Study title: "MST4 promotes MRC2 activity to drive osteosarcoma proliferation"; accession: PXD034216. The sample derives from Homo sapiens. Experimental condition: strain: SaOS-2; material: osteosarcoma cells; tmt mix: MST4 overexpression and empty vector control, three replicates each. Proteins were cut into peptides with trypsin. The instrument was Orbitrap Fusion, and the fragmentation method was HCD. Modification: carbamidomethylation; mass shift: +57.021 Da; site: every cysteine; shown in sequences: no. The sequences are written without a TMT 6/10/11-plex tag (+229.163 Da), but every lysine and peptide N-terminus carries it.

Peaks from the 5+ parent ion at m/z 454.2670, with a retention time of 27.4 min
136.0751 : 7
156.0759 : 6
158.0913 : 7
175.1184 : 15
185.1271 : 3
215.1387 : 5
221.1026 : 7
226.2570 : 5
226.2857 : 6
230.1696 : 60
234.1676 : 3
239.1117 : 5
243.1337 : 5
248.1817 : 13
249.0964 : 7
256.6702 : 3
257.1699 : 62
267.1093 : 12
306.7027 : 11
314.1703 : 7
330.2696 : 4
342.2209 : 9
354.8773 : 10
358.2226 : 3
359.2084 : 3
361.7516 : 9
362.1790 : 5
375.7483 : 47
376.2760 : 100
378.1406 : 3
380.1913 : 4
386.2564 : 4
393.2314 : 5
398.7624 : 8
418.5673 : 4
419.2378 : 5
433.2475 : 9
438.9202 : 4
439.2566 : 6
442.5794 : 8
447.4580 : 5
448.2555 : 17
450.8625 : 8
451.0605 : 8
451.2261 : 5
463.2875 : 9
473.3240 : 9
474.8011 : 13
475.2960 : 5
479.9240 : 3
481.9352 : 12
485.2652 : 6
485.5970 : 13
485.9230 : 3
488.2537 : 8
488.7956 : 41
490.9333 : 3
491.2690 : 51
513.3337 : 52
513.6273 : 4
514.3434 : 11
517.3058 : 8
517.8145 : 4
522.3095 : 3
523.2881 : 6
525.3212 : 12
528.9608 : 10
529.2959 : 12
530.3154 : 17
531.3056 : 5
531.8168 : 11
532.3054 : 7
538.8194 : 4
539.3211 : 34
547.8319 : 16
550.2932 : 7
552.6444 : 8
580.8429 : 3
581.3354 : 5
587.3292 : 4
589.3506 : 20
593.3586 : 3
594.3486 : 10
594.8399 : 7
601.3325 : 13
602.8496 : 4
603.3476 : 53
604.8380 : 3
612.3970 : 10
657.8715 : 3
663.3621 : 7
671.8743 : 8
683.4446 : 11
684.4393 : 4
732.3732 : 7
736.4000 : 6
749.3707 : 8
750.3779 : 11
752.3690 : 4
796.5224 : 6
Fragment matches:
136.0751	Imm-Y
185.1271	internal LA
215.1387	internal EL-CO
230.1696	cleaved tag
239.1117	internal HE-CO
243.1337	internal EL
249.0964	internal HE-H2O
257.1699	y2++
267.1093	internal HE
306.7027	y3++
314.1703	internal ELA
342.2209	y4++
354.8773	y7+++
362.1790	internal HEL-H2O
375.7483	b2++
376.2760	y1+
380.1913	internal HEL
393.2314	b1+
398.7624	y5++
448.2555	b7+++
450.8625	parent-NH3^5
451.0605	parent-NH3^5 M+1
451.2261	internal HELA
463.2875	y6++
488.7956	b4++
491.2690	b8+++
513.3337	y2+
528.9608	b9+++
529.2959	b9+++ M+1
530.3154	b5-H2O++
531.8168	y7++
539.3211	b5++
552.6444	b10+++
587.3292	y8-NH3++
594.3486	b6-H2O++
594.8399	b6-NH3++
603.3476	b6++
612.3970	y3+
663.3621	b7-NH3++
671.8743	b7++
683.4446	y4+
736.4000	b8++
796.5224	y5+
Best hit: YKPETQHELAVHK
Match probability: 99%
Next best: none
Modifications: only the fixed ones; Error: -2.5 ppm; Source protein: Cell cycle checkpoint protein RAD17 (RAD17, O75943); Residues: 95-107; Neutral mass: 2266.299 Da; Order taken from the database: P3-E4